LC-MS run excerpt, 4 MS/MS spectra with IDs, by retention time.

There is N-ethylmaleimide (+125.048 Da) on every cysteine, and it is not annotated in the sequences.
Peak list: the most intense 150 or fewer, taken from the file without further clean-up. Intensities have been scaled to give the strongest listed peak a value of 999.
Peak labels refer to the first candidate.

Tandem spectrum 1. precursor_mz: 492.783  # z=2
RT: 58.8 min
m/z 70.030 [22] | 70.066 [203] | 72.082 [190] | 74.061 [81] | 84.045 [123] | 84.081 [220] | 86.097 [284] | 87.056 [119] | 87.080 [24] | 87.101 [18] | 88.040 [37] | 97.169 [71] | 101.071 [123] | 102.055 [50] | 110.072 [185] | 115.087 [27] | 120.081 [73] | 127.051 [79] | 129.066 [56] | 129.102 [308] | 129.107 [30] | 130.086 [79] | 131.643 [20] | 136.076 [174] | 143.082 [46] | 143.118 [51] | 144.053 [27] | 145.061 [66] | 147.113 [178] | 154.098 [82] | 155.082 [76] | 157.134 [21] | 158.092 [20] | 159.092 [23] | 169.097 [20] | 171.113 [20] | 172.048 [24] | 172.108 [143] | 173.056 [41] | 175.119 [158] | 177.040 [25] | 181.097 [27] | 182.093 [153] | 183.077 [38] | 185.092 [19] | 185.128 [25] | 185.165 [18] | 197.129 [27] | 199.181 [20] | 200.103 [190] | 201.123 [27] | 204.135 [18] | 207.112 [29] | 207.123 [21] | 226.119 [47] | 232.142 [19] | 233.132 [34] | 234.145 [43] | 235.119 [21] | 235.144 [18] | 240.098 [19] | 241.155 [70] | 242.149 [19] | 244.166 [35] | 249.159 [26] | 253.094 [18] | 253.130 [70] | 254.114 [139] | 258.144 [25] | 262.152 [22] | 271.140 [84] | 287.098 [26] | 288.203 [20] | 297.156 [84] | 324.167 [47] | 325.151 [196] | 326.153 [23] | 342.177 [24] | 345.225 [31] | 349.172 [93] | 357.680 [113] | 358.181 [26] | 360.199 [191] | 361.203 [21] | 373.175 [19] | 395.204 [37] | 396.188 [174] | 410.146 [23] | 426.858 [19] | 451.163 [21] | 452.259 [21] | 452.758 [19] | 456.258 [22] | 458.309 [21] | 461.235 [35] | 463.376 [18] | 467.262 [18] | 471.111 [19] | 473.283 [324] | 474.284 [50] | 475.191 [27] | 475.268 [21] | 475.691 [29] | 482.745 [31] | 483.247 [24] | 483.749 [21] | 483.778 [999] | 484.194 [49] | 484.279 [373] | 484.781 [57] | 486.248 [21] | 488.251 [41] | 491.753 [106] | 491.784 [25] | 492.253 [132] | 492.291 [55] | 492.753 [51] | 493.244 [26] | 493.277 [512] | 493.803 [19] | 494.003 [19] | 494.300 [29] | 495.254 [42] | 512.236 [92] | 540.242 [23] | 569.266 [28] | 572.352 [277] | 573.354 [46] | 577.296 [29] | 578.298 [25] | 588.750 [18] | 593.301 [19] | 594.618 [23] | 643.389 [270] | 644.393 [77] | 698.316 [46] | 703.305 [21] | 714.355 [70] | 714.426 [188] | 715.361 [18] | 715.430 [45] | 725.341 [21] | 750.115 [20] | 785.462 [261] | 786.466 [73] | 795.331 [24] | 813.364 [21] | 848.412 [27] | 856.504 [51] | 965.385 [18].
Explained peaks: y1 175.12, y3 360.20, y4 473.28, y5 572.35, y6 643.39, y7 714.43, y8 785.46, y9 856.50, b2 200.10, b3 271.14, b4 342.18, y1-NH3 158.09, y4-NH3 456.26, b2-H2O 182.09, b2-NH3 183.08, b3-H2O 253.13, b3-NH3 254.11, b4-H2O 324.17, b4-NH3 325.15, b5-H2O 395.20, b5-NH3 396.19, b6-NH3 495.25, a1 101.07, a2 172.11, precursor-H2O^2 483.78, AA-CO internal 115.09, AA internal 143.08, AV-CO internal 143.12, AV internal 171.11, AAV internal 242.15, imm(V) 72.08, imm(Q-NH3) 84.05, imm(L/I) 86.10, imm(L/I) M+1 87.10, b4-NH3 M+1 326.15, y3 M+1 361.20, y4 M+1 474.28, precursor-H2O^2 M+1 484.28, precursor-H2O^2 M+2 484.78, y5 M+1 573.35, y6 M+1 644.39, y7 M+1 715.43, y8 M+1 786.47
Peptide call: QAAAAVLGQR
Estimated confidence: 0.99
Competing matches: none
Matched intensity: 51%
Cleavages seen: 8 of 9

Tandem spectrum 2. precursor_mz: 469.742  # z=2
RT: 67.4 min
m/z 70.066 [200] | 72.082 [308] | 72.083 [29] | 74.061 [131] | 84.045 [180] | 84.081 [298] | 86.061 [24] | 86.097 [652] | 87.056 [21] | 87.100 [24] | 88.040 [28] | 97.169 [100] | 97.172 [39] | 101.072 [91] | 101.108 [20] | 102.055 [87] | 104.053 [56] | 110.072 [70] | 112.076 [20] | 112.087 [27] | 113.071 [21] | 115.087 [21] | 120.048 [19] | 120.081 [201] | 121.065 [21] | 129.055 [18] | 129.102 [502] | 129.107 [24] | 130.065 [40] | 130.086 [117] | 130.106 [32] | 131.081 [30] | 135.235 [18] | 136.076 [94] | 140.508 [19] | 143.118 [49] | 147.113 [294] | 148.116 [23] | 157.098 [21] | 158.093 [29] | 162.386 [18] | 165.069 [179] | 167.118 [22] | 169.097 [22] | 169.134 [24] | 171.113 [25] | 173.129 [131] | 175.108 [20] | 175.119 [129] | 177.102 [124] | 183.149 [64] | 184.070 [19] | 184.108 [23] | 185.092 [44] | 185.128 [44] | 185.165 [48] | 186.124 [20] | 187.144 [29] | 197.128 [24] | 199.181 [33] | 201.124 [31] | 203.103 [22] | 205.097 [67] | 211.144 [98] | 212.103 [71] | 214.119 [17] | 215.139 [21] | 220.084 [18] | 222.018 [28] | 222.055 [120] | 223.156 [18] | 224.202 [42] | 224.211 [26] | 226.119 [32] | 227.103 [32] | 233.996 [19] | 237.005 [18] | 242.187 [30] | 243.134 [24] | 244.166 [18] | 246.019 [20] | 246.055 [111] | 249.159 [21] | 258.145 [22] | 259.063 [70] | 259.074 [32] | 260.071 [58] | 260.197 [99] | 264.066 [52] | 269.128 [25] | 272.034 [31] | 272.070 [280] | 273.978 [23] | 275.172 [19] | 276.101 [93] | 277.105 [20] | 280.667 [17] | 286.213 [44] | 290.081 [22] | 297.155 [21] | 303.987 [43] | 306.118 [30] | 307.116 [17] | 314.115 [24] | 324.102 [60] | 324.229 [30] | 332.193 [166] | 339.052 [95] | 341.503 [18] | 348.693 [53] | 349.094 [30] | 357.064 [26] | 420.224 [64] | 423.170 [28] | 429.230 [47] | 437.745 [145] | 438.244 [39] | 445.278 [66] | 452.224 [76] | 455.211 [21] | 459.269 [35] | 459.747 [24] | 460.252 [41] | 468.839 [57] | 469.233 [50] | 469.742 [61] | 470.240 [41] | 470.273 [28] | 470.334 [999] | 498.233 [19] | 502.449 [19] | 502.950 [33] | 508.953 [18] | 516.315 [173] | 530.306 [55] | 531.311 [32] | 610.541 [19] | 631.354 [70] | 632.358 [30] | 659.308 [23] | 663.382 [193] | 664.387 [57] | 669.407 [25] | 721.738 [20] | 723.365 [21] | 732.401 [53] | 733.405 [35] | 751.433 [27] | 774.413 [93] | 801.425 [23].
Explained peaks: y1 147.11, y2 275.17, y3 332.19, y4 445.28, y5 516.32, y6 663.38, b2 276.10, b3 423.17, y1-H2O 129.10, y1-NH3 130.09, y2-NH3 258.15, y7-NH3 774.41, b2-CH4SO 212.10, b2-NH3 259.07, a1 120.05, precursor-CH4SO^2 437.75, precursor^2 469.74, imm(Q-NH3) 84.05, imm(K-NH3) 84.08, imm(L/I) 86.10, imm(Q) 101.07, imm(K) 101.11, imm(M) 104.05, imm(F) 120.08, imm(L/I) M+1 87.10, y1 M+1 148.12, b2 M+1 277.11, precursor-CH4SO^2 M+1 438.24, precursor^2 M+1 470.24, y6 M+1 664.39
Peptide call: M[+15.9949]QFALGQK
Estimated confidence: 0.99
Competing matches: none
Matched intensity: 37%
Cleavages seen: 6 of 7
Probably mixed in: GFTTANGLR/2 at m/z 468.75, with y1 175.12, b2 205.10, y4 459.27, y5 530.31, y6 631.35, y7 732.40

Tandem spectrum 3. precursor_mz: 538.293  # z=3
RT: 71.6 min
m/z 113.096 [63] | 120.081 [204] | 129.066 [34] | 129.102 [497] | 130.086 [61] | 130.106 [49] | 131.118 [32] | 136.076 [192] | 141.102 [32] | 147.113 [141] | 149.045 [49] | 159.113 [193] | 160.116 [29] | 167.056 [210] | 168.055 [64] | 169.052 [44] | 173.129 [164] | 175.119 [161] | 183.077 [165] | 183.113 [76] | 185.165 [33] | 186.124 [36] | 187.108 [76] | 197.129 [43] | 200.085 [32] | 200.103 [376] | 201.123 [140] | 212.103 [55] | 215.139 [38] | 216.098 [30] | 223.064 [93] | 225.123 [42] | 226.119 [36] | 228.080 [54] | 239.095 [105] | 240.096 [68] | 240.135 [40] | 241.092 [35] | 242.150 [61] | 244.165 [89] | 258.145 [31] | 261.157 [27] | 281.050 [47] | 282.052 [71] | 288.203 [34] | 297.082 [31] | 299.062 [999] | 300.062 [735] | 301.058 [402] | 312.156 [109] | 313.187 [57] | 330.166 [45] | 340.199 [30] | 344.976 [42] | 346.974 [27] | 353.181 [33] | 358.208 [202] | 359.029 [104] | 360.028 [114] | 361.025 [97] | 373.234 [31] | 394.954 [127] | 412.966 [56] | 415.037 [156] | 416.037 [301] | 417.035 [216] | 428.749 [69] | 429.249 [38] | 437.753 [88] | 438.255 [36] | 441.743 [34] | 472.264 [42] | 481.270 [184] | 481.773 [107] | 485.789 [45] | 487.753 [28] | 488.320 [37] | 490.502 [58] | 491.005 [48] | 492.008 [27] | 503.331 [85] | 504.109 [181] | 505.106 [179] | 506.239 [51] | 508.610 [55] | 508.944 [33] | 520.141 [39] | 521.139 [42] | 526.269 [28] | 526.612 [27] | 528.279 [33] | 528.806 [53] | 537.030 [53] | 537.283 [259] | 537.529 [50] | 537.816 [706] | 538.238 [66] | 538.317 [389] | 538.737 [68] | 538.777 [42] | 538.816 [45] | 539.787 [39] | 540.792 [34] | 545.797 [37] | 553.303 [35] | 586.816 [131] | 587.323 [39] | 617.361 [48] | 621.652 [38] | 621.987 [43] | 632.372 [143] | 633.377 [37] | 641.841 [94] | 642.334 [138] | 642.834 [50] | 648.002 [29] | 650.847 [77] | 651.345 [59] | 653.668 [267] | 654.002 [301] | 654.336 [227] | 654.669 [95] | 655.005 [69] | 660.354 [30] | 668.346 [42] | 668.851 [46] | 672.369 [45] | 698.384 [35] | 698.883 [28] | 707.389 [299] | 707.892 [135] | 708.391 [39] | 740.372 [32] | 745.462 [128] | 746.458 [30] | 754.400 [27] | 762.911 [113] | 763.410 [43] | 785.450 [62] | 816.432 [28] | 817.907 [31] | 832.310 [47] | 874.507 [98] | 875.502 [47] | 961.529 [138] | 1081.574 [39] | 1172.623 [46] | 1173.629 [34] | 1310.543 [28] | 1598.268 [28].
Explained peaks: y1 147.11, y2 261.16, y3 358.21, y6 672.37, y7 785.45, y9^2 485.79, y11 1172.62, y11^2 586.82, y12^2 650.85, y13^2 707.39, b2 200.10, b3 313.19, b5 528.28, y1-H2O 129.10, y1-NH3 130.09, y3-H2O 340.20, y12-H2O^2 641.84, y12-NH3^2 642.33, y13-H2O^2 698.38, y14-NH3^2 762.91, b2-NH3 183.08, b13-NH3^2 668.35, y1-H2O M+1 130.11, y11^2 M+1 587.32, y12-NH3^2 M+1 642.83, y12^2 M+1 651.35, b13-NH3^2 M+1 668.85, y13-H2O^2 M+1 698.88, y13^2 M+1 707.89, y13^2 M+2 708.39, y14-NH3^2 M+1 763.41, y11 M+1 1173.63
Peptide call: AQLQSDGKLNSLPNK
Estimated confidence: 0.99
Competing matches: none
Matched intensity: 21%
Cleavages seen: 10 of 14

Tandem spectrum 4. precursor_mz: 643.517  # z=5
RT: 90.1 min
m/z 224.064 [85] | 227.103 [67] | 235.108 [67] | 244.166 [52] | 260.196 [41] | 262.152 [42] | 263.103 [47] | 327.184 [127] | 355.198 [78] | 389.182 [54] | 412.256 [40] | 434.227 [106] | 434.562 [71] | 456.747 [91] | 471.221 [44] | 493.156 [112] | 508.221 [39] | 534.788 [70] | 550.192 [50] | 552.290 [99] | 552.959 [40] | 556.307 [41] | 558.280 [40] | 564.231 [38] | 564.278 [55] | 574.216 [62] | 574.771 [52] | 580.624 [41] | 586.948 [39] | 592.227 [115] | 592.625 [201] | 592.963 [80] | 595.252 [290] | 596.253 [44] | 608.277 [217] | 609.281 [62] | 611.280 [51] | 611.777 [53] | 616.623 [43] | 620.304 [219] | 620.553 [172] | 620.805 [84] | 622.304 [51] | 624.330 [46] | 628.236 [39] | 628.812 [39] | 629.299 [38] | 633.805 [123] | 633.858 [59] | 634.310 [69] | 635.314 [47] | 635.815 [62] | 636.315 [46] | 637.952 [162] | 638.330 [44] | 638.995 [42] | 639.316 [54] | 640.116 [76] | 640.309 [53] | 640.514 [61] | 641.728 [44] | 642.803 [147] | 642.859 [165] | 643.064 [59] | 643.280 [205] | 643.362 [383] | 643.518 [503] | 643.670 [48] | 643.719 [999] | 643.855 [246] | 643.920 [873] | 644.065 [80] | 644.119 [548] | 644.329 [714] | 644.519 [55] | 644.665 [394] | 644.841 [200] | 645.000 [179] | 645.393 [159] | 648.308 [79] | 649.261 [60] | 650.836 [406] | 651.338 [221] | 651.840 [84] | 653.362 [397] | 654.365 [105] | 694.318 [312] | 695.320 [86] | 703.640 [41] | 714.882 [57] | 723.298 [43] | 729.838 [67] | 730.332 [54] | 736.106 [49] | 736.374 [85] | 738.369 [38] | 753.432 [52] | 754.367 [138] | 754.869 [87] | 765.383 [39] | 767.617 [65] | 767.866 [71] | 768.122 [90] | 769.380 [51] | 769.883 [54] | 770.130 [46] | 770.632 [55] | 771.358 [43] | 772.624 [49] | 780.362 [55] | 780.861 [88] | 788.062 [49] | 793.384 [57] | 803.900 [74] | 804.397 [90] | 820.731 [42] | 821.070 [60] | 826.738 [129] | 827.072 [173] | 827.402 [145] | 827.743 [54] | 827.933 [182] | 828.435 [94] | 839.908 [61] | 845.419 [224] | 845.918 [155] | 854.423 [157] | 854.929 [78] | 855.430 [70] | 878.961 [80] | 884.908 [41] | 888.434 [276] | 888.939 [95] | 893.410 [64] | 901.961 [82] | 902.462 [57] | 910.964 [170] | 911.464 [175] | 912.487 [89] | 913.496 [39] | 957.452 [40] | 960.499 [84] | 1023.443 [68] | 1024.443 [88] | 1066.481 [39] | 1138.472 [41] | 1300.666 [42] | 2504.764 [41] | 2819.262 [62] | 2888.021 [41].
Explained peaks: y8 912.49, y8^2 456.75, y12 1300.67, y12^2 650.84, y12^3 434.23, y13^2 714.88, y15^2 827.93, y15^3 552.29, y22^3 826.74, b5 608.28, b6 736.37, b10^2 574.77, b11^2 648.31, b12^2 729.84, b13^2 780.36, b15^2 893.41, b16^2 957.45, b13-H2O^2 771.36, precursor-NH3^5 640.12, precursor^5 643.52, KPE internal 355.20, PGYA internal 389.18, QDNL internal 471.22, PADRPT internal 638.33, PEGEFY internal 723.30, y12^3 M+1 434.56, b5 M+1 609.28, precursor^5 M+1 643.72, precursor^5 M+2 643.92, precursor^5 M+3 644.12, y12^2 M+1 651.34, y12^2 M+2 651.84, b13^2 M+1 780.86, y22^3 M+1 827.07, y22^3 M+2 827.40, y22^3 M+3 827.74, y15^2 M+1 828.44, y8 M+1 913.50
Peptide call: HQDNLKPEGEFYTPEKPGYAPADRPTQK
Estimated confidence: 0.90
Competing matches: none
Matched intensity: 36%
Cleavages seen: 9 of 27

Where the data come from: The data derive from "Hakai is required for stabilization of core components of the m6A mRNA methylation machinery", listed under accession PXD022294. Origin (species): Drosophila melanogaster. Sample conditions: strain: S2R+; material: cells; genotype: control knockdown (lacZ dsRNA). The protease used was trypsin. Instrument used: Q Exactive Plus. Fragmentation used: HCD.